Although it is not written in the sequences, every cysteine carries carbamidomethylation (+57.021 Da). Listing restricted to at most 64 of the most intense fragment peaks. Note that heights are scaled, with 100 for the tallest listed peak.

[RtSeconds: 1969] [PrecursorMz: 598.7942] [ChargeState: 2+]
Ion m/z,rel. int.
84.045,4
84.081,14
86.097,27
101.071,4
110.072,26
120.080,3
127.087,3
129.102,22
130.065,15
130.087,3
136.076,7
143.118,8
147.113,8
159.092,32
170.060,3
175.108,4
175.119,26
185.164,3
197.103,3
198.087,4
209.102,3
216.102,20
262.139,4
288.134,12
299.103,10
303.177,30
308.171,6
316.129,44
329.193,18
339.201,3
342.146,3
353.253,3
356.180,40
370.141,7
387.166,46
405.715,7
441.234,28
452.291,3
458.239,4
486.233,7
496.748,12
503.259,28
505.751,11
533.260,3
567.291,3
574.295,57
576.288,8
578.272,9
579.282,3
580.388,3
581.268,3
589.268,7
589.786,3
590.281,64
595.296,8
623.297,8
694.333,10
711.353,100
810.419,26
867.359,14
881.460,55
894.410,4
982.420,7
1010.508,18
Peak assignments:
84.05 → imm E-H2O
101.07 → imm Q
110.07 → imm H
159.09 → imm W
175.12 → y1
209.10 → HA internal
288.13 → a2
303.18 → y2
308.17 → AVH internal
316.13 → b2
356.18 → y6(2+)
387.17 → b3
405.72 → y7(2+)
441.23 → y8(2+)
458.24 → a4
486.23 → b4
496.75 → y9-H2O(2+)
503.26 → y4
505.75 → y9(2+)
574.30 → y5
589.79 → prec-H2O(2+)
590.28 → prec-NH3(2+)
595.30 → a5
623.30 → b5
694.33 → b6
711.35 → y6
810.42 → y7
881.46 → y8
894.41 → b8
1010.51 → y9
Proposed peptides:
* WEAVHAAEQR - 0.99
Modified residues: none; Elemental formula: C52H77N17O16; Calculated monoisotopic mass: 1195.5734 Da; Neutral mass: 1195.574 Da

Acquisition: The sample derives from Homo sapiens. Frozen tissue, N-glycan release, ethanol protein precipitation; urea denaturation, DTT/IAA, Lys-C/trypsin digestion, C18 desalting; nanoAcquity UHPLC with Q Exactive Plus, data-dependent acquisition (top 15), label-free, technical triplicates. Conditions of this sample: material: lung tissue; clinical group: adjacent non-malignant lung tissue; method: nanoLC-MS/MS, Q Exactive Plus, data-dependent, label-free. Fragmentation = HCD.